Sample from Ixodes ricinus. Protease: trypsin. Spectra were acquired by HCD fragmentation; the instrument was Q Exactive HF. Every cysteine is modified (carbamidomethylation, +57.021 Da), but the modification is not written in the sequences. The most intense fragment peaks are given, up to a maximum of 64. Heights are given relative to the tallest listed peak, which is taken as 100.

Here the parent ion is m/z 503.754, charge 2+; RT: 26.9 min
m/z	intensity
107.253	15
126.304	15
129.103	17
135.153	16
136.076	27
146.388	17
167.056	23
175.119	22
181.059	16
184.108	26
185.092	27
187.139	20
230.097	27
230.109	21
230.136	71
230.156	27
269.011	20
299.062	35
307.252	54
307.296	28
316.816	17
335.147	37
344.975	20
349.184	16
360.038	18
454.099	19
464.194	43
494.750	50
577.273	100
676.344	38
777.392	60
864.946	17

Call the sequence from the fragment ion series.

For the precursor at m/z 503.754 in charge state 2+, the neutral mass is 1005.493 Da.

From a start of water plus a proton (19.018), the y ions read from the C-terminal end:
y1 175.119: +156.101 = R
y2 335.147: +160.028 = C(+57.02)
y3 464.194: +129.047 = E
y4 577.273: +113.079 = L/I
y5 676.344: +99.071 = V
y6 777.392: +101.048 = T
Interval from the last y ion to the full peptide (MH+): 229.11 = a mass that would fit Q + T

The steps fix [gap 229.11]TVLECR, where a mass stands for residues that they leave open. L = Leu or Ile.

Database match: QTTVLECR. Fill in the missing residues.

229.11 Da is QT, whose residues add up to 229.106.
The peptide's calculated mass is 1005.491 Da.

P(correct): 99%
Identified fragments: 175.119 y(1); 230.109 b(2); 335.147 y(2); 464.194 y(3); 494.750 p-H2O²⁺; 577.273 y(4); 676.344 y(5); 777.392 y(6)